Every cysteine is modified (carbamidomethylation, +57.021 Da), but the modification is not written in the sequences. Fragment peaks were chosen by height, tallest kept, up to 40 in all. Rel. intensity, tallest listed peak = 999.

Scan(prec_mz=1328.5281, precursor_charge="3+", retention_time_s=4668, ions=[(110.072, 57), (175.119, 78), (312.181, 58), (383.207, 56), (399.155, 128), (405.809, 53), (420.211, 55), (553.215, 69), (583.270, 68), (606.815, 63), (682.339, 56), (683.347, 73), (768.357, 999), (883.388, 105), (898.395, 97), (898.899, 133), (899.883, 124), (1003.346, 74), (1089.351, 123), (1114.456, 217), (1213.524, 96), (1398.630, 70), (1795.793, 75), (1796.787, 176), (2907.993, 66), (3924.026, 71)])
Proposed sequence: GDGWHCECSPGSCGPGLDCVPEGDALVCADPCQAHR
Reliability: probable
Monoisotopic mass: 3982.5644 Da
Matched intensity: 67%
Backbone bonds with an ion: 9 of 35
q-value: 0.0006
From protein: Uromodulin (UMOD, P07911)
Protein positions: 143-178
Taxon: Homo sapiens
Measured neutral mass: 3982.562 Da
Order taken from the database: G1-H5, C6-S9, P10-V20, P21-L26, C28-A29, P31-A34
Assigned peaks:
Imm-H 110.072
y1 175.119
y2 312.181
b5 553.215
PEGDAL internal 583.270
y6 768.357
y7 883.388
y16^2 898.395
y16^2 13C 898.899
b9 1089.351
y9 1114.456
y10 1213.524
y16 1795.793

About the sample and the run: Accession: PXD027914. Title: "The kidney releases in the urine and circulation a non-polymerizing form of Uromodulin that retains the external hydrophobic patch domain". The sample originates from Homo sapiens. Experimental condition: material: urine; method: Orbitrap Exploris 480, FAIMS 3 compensation voltages, 180 min gradient. The sample was digested using trypsin. MS2 fragmentation method: HCD.